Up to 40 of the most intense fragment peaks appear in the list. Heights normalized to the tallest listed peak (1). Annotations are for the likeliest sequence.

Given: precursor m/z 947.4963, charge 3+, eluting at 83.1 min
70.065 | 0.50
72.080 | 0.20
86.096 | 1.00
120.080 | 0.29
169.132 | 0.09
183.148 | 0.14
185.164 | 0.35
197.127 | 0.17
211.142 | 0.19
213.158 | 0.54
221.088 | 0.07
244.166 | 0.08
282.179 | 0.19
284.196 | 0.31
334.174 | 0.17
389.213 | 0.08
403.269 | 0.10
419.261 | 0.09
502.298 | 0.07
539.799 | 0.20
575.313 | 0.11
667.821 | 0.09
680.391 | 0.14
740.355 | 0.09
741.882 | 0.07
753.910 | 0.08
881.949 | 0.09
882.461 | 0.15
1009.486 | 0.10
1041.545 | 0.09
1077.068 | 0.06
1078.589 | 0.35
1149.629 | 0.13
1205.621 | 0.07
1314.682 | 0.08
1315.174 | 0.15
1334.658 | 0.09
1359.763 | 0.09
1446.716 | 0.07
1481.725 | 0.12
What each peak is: 70.065 -> P immonium | 72.080 -> V immonium | 86.096 -> L/I immonium | 120.080 -> F immonium | 169.132 -> int(PV-CO) | 183.148 -> int(PI-CO) | 185.164 -> a2 | 197.127 -> int(PV) | 211.142 -> int(PI) | 213.158 -> b2 | 282.179 -> int(PIA) | 284.196 -> b3 | 334.174 -> int(VYA) | 389.213 -> int(VAFA) | 502.298 -> b5 | 539.799 -> y10(2+) | 575.313 -> y11(2+) | 680.391 -> y13(2+) | 753.910 -> y14(2+) | 882.461 -> y8 | 1009.486 -> b10 | 1041.545 -> y19(2+) | 1077.068 -> y20(2+) | 1078.589 -> y10 | 1149.629 -> y11 | 1205.621 -> y23(2+) | 1314.682 -> y25(2+) | 1315.174 -> y25(2+) isotope | 1334.658 -> b13 | 1359.763 -> y13 | 1481.725 -> b14
Peptide matches:
1. IVAFADAAVEPIDFPIAPVYAASMVLK and a sodium ion in place of a proton (+21.982 Da), position not fixed by the fragments - 40%

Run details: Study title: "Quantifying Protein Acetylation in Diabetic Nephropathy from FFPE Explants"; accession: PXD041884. Organism of origin: Homo sapiens. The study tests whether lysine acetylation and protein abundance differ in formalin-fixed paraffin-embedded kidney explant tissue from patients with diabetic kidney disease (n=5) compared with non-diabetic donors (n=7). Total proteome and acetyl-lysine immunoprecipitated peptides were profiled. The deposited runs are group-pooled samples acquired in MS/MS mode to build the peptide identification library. The sample was digested using trypsin. Instrument used: 6550 iFunnel Q-TOF LC/MS. Fragmentation used: CID.